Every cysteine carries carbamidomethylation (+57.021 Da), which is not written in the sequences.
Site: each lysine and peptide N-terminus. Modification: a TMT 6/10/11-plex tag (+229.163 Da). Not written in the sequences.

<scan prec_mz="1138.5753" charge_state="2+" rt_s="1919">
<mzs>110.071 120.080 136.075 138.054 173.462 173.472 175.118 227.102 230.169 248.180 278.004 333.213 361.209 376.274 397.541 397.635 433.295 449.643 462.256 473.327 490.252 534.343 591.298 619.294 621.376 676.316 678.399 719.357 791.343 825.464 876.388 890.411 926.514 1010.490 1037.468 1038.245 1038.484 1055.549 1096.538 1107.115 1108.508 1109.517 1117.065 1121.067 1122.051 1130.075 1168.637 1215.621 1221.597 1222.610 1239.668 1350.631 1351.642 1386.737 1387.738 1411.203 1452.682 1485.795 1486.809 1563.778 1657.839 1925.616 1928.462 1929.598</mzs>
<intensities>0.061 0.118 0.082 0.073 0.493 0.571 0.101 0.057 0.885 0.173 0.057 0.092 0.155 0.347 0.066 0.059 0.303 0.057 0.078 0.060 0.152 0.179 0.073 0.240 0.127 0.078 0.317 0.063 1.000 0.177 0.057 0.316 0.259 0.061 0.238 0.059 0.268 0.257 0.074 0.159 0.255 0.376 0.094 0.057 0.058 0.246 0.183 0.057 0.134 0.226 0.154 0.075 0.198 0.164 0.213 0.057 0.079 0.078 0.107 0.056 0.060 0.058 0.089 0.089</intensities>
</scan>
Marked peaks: 791.343 is b(5), 230.169 is cleaved tag, 376.274 is y(1), 678.399 is y(5), 890.411 is b(6), 433.295 is y(2), 926.514 is y(7), 1055.549 is y(8), 1108.508 is b(8), 1130.075 is precursor-NH3++, 619.294 is b(3), 1037.468 is b(7), 1387.738 is y(11) iso1, 1168.637 is y(9), 534.343 is y(3), 825.464 is y(6), 1386.737 is y(11), 361.209 is b(1), 1239.668 is y(10), 490.252 is b(2), 1221.597 is b(9), 621.376 is y(4), 120.080 is F immonium, 1486.809 is y(12) iso1, 333.213 is a(1), 1485.795 is y(12), 462.256 is a(2), 676.316 is b(4), 1350.631 is b(10), 591.298 is a(3), 1657.839 is y(14)
Peptide candidates:
  MEEGDVFAIETFGSTGK - 99%
Formula: C95[13C]8H160N20[15N]2O33S; Share of listed intensity explained: 63%; Bond coverage: 16 of 16; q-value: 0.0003; Protein: Methionine aminopeptidase 2 (CTHT_0063100, G0SEA9); Protein positions: 321-337; Taxon: Chaetomium thermophilum

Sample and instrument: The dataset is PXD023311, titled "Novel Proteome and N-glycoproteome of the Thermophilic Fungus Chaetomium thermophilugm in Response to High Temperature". Species sampled: Thermochaetoides thermophila. Sample details: strain: CGMCC 3.17990; material: mycelium; medium: CCM medium; time: 3 days growth; temperature: 30, 50 and 55 °C mixed in one TMT set; fraction: 11. The protein sample was treated with trypsin for digestion. Spectra were acquired by HCD fragmentation; the instrument was Q Exactive Plus.